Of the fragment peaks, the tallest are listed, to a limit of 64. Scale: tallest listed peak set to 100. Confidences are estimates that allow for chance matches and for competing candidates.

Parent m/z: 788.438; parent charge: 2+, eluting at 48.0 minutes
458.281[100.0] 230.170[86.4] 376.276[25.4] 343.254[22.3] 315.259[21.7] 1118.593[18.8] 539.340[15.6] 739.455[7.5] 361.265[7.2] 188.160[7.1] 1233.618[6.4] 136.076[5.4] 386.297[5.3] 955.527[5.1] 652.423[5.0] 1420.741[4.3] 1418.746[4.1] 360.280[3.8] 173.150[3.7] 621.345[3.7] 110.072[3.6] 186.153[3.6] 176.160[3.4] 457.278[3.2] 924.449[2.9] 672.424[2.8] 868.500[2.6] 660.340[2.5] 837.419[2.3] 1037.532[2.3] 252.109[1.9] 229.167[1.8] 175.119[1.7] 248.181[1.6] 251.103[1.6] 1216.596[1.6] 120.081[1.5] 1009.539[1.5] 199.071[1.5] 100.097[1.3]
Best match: [TMT6plex]-IN[Deamidated]YSESLYK[TMT6plex]
Match confidence: almost certain, 99%
Mods: a TMT 6/10/11-plex tag on the N-terminus, deamidation on N2 and a TMT 6/10/11-plex tag on K9
Molecular formula: C67[13C]8H116N12[15N]2O22
Monoisotopic mass: 1574.8598 Da
Matched intensity: 84%
Protein's organism: Mus musculus
Measured neutral mass: 1574.861 Da
Order not fixed by the main ion series: none
Labelled peaks: 376.276 = y1; 539.340 = y2; 652.423 = y3; 739.455 = y4; 868.500 = y5; 955.527 = y6; 1118.593 = y7; 1233.618 = y8; 343.254 = b1; 458.281 = b2; 621.345 = b3; 837.419 = b5; 924.449 = b6; 1037.532 = b7; 1216.596 = y8-NH3; 315.259 = a1; 1009.539 = a7; 251.103 = internal-YS; 136.076 = immonium Y; 230.170 = whole tag

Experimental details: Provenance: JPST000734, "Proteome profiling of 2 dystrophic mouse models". The sample material stems from Mus musculus. Proteins were proteolysed with trypsin. Note that the data were acquired on Q Exactive with HCD fragmentation.